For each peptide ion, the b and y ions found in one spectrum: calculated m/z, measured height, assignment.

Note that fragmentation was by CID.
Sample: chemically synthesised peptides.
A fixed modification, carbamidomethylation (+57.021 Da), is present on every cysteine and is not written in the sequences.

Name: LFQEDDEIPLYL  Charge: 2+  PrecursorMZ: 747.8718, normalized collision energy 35
261.160,0.010 b_2;
295.165,0.090 y_2;
408.249,0.020 y_3;
505.302,0.970 y_4;
518.261,0.010 b_4;
618.386,0.100 y_5;
633.288,0.040 b_5;
862.456,0.030 y_7;
877.357,0.090 b_7;
977.483,0.010 y_8;
990.441,1.000 b_8;
1106.525,0.010 y_9;
1200.578,0.160 b_10;
1234.584,0.020 y_10;
1363.642,0.020 b_11

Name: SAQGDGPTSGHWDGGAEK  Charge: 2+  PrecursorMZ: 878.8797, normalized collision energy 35
276.155,0.030 y_2;
344.156,0.030 b_4;
347.193,0.040 y_3;
404.214,0.070 y_4;
459.183,0.170 b_5;
461.235,0.540 y_5;
498.212,0.040 b_11^2;
516.205,0.020 b_6;
522.231,0.040 y_10^2;
572.755,0.020 y_11^2;
576.262,0.310 y_6;
591.252,0.020 b_12^2;
613.258,0.020 b_7;
621.281,0.040 y_12^2;
649.792,1.000 y_13^2;
677.276,0.010 b_14^2;
707.305,0.100 y_14^2;
714.305,0.100 b_8;
735.816,0.300 y_15^2;
741.306,0.020 b_16^2;
762.342,0.450 y_7;
799.845,0.120 y_16^2;
801.337,0.060 b_9;
805.827,0.240 b_17^2;
835.364,0.260 y_17^2;
858.359,0.050 b_10;
899.401,0.180 y_8;
956.422,0.440 y_9;
995.418,0.260 b_11;
1043.454,0.360 y_10;
1144.502,0.070 y_11;
1181.497,0.220 b_12;
1241.555,0.340 y_12;
1296.524,0.550 b_13;
1298.576,0.990 y_13;
1353.545,0.060 b_14;
1410.567,0.050 b_15;
1413.603,0.040 y_14;
1470.624,0.190 y_15;
1481.604,0.060 b_16;
1610.647,0.060 b_17

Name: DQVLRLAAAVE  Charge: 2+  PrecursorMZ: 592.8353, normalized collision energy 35
244.093,0.020 b_2;
247.129,0.080 y_2;
318.166,0.040 y_3;
343.161,0.020 b_3;
389.203,0.080 y_4;
434.256,0.030 b_8^2;
456.245,0.020 b_4;
460.240,0.020 y_5;
469.775,0.270 b_9^2;
519.309,1.000 b_10^2;
535.322,0.040 y_10^2;
573.324,0.030 y_6;
612.346,0.020 b_5;
725.430,0.020 b_6;
729.425,0.020 y_7;
796.468,0.160 b_7;
842.509,0.020 y_8;
867.505,0.140 b_8;
938.542,0.270 b_9;
941.578,0.020 y_9;
1037.610,0.080 b_10

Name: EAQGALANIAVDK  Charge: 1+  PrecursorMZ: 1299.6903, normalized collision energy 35
432.245,0.153 y_4;
457.204,0.051 b_5;
545.329,0.237 y_5;
570.288,0.119 b_6;
641.325,0.254 b_7;
659.372,0.712 y_6;
730.409,0.627 y_7;
755.368,0.305 b_8;
843.493,0.407 y_8;
868.452,1.000 b_9;
914.531,0.186 y_9;
939.489,0.525 b_10;
971.552,0.627 y_10;
1038.558,0.610 b_11;
1099.611,0.186 y_11;
1153.585,0.322 b_12;
1170.648,0.441 y_12